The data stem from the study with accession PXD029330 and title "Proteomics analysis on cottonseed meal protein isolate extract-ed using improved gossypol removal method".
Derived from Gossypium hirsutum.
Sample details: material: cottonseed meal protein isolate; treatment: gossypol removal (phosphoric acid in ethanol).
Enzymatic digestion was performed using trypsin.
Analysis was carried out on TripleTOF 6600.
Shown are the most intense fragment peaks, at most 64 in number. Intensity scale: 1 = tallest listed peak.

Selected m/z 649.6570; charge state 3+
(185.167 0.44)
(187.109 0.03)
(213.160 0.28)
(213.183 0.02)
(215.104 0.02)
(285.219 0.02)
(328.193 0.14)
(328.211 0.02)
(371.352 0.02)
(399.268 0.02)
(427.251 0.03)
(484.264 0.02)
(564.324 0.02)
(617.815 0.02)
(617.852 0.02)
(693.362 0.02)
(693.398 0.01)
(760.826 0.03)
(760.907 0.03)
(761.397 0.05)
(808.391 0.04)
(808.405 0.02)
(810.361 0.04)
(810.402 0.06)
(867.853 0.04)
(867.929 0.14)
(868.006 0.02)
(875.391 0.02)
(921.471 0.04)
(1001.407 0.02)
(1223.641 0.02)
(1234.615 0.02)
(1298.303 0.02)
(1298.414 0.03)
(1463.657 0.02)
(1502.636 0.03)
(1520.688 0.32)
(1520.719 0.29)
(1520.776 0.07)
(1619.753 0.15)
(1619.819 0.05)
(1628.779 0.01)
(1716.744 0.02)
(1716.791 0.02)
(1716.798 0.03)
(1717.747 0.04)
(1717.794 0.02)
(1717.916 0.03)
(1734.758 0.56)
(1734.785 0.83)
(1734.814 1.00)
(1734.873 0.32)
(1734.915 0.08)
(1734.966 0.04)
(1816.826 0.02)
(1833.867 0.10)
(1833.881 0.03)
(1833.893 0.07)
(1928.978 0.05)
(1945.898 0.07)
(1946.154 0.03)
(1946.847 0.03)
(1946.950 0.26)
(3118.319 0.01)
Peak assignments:
185.167	a2
187.109	internal VD-28
213.160	b2
215.104	internal VD
328.193	b3
427.251	b4
564.324	y4
617.815	y10^2+
693.362	y5
808.391	y6
810.402	y14^2+
921.471	y7
1234.615	y10
1520.719	y13
1619.753	y14
1716.791	y15-18
1717.794	y15-17
1734.814	y15
1816.826	y16-17
1833.867	y16
1946.950	precursor
Plausible peptides:
* LVDVGNDANQLDENFRK - confident, 99%
Elemental formula: C82H131N25O30
Theoretical neutral mass: 1945.9494 Da
Intensity explained: 47%
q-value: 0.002
Precursor neutral mass: 1945.949 Da